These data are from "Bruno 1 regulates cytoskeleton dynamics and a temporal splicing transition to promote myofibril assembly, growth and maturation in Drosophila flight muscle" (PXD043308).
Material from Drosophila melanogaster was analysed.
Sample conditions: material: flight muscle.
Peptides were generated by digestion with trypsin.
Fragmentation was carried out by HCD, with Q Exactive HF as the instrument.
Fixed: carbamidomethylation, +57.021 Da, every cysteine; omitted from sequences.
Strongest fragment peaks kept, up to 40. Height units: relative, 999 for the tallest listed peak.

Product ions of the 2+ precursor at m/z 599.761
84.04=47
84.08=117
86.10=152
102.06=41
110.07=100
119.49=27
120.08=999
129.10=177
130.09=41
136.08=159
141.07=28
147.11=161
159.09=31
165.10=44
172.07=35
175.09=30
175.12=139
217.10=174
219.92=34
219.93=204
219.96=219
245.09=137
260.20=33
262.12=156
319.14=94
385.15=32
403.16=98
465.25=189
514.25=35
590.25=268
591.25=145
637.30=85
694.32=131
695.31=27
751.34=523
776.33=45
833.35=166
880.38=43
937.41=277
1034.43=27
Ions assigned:
147.11 y1
465.25 y5
637.30 y7
694.32 y8
751.34 y9
880.38 y10
937.41 y11
262.12 b2
319.14 b3
129.10 y1-H2O
130.09 y1-NH3
1034.43 y12-NH3
245.09 b2-NH3
591.25 prec-NH3++
172.07 int NG
84.04 E-H2O immonium
84.08 K-NH3 immonium
102.06 E immonium
120.08 F immonium
Best candidate: FNGEGGGDGGGFK, probability 0.99
PTMs: none
Molecular formula: C51H71N15O19
Intensity explained: 63%
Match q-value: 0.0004
Protein match: Nopp140, isoform E (Nopp140, M9PFZ1)
Position in protein: 669-681